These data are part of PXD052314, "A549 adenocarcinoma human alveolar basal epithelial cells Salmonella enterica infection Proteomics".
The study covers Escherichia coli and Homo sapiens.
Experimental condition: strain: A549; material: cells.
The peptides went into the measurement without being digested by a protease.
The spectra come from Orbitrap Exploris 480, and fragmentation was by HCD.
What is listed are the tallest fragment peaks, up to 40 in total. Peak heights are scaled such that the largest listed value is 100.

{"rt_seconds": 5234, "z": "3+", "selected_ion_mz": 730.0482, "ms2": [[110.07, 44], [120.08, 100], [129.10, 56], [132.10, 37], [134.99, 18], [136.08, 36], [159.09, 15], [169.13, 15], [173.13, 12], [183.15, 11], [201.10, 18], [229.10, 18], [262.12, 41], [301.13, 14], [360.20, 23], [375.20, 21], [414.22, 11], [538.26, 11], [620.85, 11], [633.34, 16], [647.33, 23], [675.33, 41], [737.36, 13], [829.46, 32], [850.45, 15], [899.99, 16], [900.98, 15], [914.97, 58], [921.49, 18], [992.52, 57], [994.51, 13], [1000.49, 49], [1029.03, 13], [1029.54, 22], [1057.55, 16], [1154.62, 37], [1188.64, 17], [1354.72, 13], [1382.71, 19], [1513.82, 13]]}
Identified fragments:
110.07,imm H
120.08,imm F
132.10,y(1)
136.08,imm Y
201.10,int(PM-CO)
229.10,int(PM)
262.12,b(2)
301.13,int(YH)
360.20,y(3)
375.20,b(3)
414.22,int(IYH)
538.26,b(4)
647.33,a(5)
675.33,b(5)
850.45,b(14) 2+
914.97,b(15) 2+
921.49,y(7)
992.52,y(8)
1000.49,b(8)
1029.03,b(17) 2+
1029.54,b(17) 2+ 13C
1188.64,y(10)
1513.82,y(13)
Possible identities:
  FNIYHPLDPVAYRLEPMI | 0.99
Mods: none; Elemental formula: C104H154N24O26S; Precursor mass error: +1.9 ppm; Intensity explained: 68%; Cleavages seen: 10 of 17; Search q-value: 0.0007; From protein: SEC23-interacting protein (SEC23IP, Q9Y6Y8); Position in protein: 818-835